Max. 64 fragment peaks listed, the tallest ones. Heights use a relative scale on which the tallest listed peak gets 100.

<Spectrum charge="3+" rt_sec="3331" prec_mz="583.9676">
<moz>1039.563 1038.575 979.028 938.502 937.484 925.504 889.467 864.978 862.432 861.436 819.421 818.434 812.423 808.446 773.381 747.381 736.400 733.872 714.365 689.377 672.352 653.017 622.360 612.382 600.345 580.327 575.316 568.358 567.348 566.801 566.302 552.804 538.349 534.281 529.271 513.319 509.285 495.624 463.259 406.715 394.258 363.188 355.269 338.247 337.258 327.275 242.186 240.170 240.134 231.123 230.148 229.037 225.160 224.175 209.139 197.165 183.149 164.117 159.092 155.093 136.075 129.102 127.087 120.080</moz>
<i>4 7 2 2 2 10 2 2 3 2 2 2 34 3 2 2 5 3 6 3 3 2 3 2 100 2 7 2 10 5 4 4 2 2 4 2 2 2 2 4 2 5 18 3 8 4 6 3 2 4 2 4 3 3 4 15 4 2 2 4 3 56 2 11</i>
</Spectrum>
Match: KEVLEDFAEDGEKKI
Reliability: high, 90%
Other possibilities: none
Chemical formula: C77H124N18O28; Theoretical neutral mass: 1748.8832 Da; Error: -1.3 ppm; Intensity explained: 8%; From protein: Dynamin-like GTPase OPA1, mitochondrial (OPA1, O60313); Residues: 911-925; Species: Homo sapiens; Neutral mass: 1748.881 Da; Order not fixed by the main ion series: K1-D6, D10-I15
Ion assignments:
- Imm-F, 120.080
- a2, 230.148
- b2-18, 240.134
- y6-17, 672.352
- y6, 689.377
- b6, 714.365
- y7, 818.434
- b7, 861.436
- y8, 889.467
Likely co-fragmented peptide: KLIPDPRNLT, charge 2, m/z 583.85; its peaks: b2 242.186, b3 355.269, b5 567.348, y5 600.345, y7 812.423, y8 925.504

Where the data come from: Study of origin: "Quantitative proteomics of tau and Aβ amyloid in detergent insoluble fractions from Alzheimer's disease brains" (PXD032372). Taxonomy: Homo sapiens. Conditions of this sample: material: frontal cortex; clinical group: Alzheimer's disease. Digest: Lys-N. Recorded with HCD fragmentation (instrument: Orbitrap Eclipse).